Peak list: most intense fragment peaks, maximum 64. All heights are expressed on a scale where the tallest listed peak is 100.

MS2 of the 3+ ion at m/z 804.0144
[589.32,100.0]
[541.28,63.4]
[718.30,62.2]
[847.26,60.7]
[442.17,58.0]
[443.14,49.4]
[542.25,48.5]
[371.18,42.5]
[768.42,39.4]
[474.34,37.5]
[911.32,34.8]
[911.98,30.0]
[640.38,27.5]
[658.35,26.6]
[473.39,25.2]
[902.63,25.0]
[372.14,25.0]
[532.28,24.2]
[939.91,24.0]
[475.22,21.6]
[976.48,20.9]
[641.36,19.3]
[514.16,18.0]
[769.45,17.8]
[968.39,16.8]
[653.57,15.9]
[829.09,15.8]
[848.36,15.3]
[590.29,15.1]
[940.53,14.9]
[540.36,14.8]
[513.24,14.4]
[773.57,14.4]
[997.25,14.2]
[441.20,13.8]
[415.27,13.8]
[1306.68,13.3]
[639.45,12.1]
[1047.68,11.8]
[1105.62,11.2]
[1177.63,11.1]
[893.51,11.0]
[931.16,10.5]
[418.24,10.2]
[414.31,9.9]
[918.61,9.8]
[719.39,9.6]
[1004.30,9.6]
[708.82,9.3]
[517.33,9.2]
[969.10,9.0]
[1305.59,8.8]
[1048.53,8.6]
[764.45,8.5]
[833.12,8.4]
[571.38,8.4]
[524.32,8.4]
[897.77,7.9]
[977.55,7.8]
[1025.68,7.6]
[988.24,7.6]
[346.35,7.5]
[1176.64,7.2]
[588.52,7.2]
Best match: KAGPLGGSSYEEEEEEEGGGGGER
How sure: almost certain, 99%
Other contenders: none close
Formula: C97H148N28O44
Error: +0.4 ppm
Explained intensity: 41%
Precursor neutral mass: 2409.021 Da
Fragment assignments:
589.32	y_7
718.30	y_8
847.26	y_9 or b_16^2
911.32	b_17^2
640.38	a_8
902.63	b_17-18^2
532.28	y_6
939.91	b_18^2
475.22	y_5
976.48	y_10
968.39	b_19^2
653.57	b_13^2
590.29	y_7 isotope
773.57	b_15-18^2
997.25	b_20^2
418.24	y_4
918.61	b_10
719.39	y_8 isotope
708.82	b_14-18^2
1305.59	b_13
524.32	b_6
977.55	y_10 isotope
1025.68	b_21^2
1176.64	b_12

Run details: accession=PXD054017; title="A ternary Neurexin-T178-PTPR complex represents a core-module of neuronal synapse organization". The study covers Mus musculus and Rattus norvegicus. Conditions of this sample: material: brain membrane fraction; treatment: affinity purification with anti-NRX1-3; method: Orbitrap Elite, CID top10. Digest: trypsin. The peptide ions were fragmented by CID. Low-resolution MS/MS; allow 0.5 m/z on fragment masses.